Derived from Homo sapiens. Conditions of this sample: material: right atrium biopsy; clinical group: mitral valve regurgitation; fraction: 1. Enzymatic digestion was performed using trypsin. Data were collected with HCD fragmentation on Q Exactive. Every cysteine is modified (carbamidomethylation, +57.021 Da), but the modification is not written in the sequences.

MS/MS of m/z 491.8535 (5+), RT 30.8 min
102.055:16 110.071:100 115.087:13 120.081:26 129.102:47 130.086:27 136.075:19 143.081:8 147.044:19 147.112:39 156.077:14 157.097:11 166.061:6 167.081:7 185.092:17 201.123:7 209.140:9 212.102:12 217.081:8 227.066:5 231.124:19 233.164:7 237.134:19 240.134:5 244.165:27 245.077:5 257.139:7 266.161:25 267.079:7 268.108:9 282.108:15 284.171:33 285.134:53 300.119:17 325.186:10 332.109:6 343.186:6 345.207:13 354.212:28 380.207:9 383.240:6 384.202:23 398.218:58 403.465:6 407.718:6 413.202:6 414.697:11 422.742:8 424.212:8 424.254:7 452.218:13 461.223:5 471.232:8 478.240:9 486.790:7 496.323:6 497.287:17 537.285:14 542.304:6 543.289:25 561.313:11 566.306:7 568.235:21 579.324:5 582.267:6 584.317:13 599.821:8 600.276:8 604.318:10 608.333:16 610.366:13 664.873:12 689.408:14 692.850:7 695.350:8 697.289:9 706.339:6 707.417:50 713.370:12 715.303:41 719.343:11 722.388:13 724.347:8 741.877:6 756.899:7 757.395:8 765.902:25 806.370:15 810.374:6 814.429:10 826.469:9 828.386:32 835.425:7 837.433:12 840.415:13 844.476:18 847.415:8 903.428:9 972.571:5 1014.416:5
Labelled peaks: {"147.112": "y1", "284.171": "y2", "383.240": "y3", "496.323": "y4", "610.366": "y5", "707.417": "y6", "354.212": "y6 2+", "844.476": "y7", "422.742": "y7 2+", "972.571": "y8", "486.790": "y8 2+", "608.333": "y10 2+", "664.873": "y11 2+", "722.388": "y12 2+", "765.902": "y13 2+", "814.429": "y14 2+", "543.289": "y14 3+", "398.218": "b3", "497.287": "b4", "584.317": "b5", "828.386": "b7", "414.697": "b7 2+", "129.102": "y1-H2O", "130.086": "y1-NH3", "266.161": "y2-H2O", "542.304": "y9-H2O 2+", "599.821": "y10-NH3 2+", "756.899": "y13-H2O 2+", "757.395": "y13-NH3 2+", "380.207": "b3-H2O", "566.306": "b5-H2O", "695.350": "b6-H2O", "810.374": "b7-H2O", "233.164": "a2", "157.097": "int. PS-CO", "167.081": "int. PS-H2O", "185.092": "int. PS", "209.140": "int. HV-CO", "212.102": "int. PN", "217.081": "int. SE", "227.066": "int. ED-H2O", "237.134": "int. HV", "245.077": "int. ED", "257.139": "int. FH-CO", "282.108": "int. DPS-H2O", "285.134": "int. FH", "300.119": "int. DPS", "325.186": "int. PNL", "332.109": "int. SED", "384.202": "int. FHV", "413.202": "int. PSDL", "424.254": "int. PNLV", "471.232": "int. FHVS", "561.313": "int. PNLVH", "102.055": "immonium E", "110.071": "immonium H", "120.081": "immonium F"}
Assignment: LFHVSEDPSDLNEKHPNLVHK - almost certain, 99%
Modified residues: none
Monoisotopic mass: 2454.2292 Da
Cleavages seen: 16 of 20
Neutral mass: 2454.231 Da
Stretches of unproven order: L1-H3, E6-D7, N12-E13